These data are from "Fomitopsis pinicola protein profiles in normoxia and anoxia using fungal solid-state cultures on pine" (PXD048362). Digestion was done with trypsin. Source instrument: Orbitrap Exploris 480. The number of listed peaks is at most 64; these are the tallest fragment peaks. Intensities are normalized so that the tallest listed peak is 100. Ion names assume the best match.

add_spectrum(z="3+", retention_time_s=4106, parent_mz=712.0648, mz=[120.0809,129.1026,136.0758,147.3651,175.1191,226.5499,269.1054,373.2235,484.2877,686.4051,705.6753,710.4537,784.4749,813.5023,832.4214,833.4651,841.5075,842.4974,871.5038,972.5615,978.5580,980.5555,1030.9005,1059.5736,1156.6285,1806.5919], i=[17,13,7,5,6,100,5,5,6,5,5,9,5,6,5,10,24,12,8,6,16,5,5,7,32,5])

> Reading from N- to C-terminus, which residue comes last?
Arginine (R).

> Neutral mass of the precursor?
2133.173 Da, the result of (m/z minus 1.00728) times 3.

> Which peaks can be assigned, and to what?
ion	m/z
y1	175.12
b4	484.29
b6	710.45
y7	784.47
a7	813.50
b7	841.51
y8	871.50
y9	972.56
b8	978.56
b18 2+	980.56
y10	1059.57
y11	1156.63

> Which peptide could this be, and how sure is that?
{"RLVDLLMHPSTSVQTPALR": "very strong, 99%"}

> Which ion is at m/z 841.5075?
The annotation at m/z 841.5075 is b7, which stands for the first 7 residues (RLVDLLM), charge 1+.

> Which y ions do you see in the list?
y1, y7, y8, y9, y10 and y11.

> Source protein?
Importin subunit alpha (DAEQUDRAFT_742450, A0A165UM66, Daedalea quercina), residues 286 to 304; the same sequence is also encoded elsewhere (other genes: 1).